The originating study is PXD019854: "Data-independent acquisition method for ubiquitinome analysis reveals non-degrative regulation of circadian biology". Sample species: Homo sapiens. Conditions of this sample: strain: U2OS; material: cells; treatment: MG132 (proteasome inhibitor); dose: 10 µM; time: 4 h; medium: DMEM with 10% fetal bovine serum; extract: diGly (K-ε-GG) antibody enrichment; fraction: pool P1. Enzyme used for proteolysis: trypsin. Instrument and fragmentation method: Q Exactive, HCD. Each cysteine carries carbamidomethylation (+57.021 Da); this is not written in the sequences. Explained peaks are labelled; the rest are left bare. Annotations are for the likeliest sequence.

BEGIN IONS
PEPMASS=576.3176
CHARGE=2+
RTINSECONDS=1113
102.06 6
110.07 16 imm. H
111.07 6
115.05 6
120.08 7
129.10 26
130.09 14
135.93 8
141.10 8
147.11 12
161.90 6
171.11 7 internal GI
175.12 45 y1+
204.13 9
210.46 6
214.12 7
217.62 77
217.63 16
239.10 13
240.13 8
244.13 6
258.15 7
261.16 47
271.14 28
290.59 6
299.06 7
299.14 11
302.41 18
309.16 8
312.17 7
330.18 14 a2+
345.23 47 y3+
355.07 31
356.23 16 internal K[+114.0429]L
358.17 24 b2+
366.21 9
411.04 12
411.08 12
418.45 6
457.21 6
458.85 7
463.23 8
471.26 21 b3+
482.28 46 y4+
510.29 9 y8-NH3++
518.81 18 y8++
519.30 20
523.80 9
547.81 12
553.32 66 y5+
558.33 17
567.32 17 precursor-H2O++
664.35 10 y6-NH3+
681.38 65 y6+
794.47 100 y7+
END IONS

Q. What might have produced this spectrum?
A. DK[+114.0429]LQAHGIR
P(correct): 99%

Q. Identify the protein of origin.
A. Uridine 5'-monophosphate synthase (UMPS, P11172), residues 161 to 169.

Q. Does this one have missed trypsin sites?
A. Count: 0.

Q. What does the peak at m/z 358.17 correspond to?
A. The peak at m/z 358.17 comes from b2+, that is, the first 2 residues (DK), charge 1+.

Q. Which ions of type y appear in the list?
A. y1, y3, y4, y5, y6, y7 and y8.